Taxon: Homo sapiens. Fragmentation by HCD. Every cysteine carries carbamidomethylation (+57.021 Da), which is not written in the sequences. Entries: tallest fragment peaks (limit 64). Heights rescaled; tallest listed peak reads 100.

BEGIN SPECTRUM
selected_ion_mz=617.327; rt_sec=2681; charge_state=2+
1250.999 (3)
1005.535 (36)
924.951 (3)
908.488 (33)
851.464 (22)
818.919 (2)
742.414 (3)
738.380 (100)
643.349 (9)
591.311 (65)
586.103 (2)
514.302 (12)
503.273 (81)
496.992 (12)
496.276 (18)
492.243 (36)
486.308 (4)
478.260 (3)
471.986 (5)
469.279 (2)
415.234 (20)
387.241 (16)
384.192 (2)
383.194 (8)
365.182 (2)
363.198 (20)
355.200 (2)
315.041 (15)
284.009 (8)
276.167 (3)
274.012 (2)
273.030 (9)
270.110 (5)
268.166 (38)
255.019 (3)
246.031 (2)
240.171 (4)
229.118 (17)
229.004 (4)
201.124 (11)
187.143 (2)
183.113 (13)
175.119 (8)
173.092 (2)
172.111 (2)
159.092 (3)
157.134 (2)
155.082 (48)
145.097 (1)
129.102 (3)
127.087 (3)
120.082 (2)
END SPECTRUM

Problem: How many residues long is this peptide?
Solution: 11 residues long.

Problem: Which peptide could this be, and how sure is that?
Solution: LDPGLFVESTR
How sure: high
Lower-ranked matches: none in contention

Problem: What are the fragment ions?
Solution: y1 = 175.119 | y2 = 276.167 | y3 = 363.198 | y4 = 492.243 | y5 = 591.311 | y6 = 738.380 | y7 = 851.464 | y8 = 908.488 | y9 = 1005.535 | y9++ = 503.273 | b2 = 229.118 | b4 = 383.194 | b5 = 496.276 | b6 = 643.349 | b7 = 742.414 | b4-H2O = 365.182 | a2 = 201.124 | a4 = 355.200 | int. PG-CO = 127.087 | int. PG = 155.082 | int. PGL = 268.166 | int. DPG = 270.110 | int. PGLF = 415.234 | int. PGLFV = 514.302 | F immonium = 120.082

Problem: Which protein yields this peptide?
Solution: Max-like protein X (MLX, Q9UH92), residues 78 to 88.

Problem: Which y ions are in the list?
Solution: y1, y2, y3, y4, y5, y6, y7, y8 and y9.